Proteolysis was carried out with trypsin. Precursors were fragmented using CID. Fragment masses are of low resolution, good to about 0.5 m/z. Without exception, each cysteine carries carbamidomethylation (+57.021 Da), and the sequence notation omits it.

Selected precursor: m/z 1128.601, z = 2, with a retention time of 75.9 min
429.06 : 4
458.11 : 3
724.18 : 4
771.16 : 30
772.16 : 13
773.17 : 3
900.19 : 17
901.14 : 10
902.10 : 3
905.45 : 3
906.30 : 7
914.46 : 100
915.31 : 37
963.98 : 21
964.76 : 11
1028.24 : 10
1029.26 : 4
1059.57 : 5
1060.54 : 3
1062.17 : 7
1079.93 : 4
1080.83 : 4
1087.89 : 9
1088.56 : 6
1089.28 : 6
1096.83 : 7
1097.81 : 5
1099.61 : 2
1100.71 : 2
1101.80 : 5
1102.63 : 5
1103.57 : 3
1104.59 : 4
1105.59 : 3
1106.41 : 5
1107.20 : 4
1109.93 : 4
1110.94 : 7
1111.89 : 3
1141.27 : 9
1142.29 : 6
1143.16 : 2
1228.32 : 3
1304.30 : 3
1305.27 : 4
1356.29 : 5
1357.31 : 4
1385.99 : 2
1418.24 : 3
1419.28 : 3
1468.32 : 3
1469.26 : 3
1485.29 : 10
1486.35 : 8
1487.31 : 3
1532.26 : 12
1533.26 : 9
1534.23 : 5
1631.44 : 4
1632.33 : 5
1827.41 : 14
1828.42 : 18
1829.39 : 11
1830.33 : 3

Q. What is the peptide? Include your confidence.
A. DTIVPVVNNYLQEPTDLVAR
ID confidence: 0.99
Alternative assignments: nothing close

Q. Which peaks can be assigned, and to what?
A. {"y(4)": 458.11, "y(7)": 771.16, "y(8)": 900.19, "y(9)": 1028.24, "y(10)": 1141.27, "y(11)": 1304.30, "y(14)": 1631.44, "y(16)++": 914.46, "y(17)++": 963.98, "b(4)": 429.06, "b(7)": 724.18, "b(11)": 1228.32, "b(12)": 1356.29, "b(13)": 1485.29, "y(7) M+1": 772.16, "y(8) M+1": 901.14, "y(9) M+1": 1029.26, "y(10) M+1": 1142.29, "b(12) M+1": 1357.31, "b(13) M+1": 1486.35, "y(14) M+1": 1632.33}

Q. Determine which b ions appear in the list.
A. b4, b7, b11, b12 and b13.

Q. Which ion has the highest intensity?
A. At m/z 914.46 the ion is y(16)++, which denotes the last 16 residues (PVVNNYLQEPTDLVAR), charge 2+.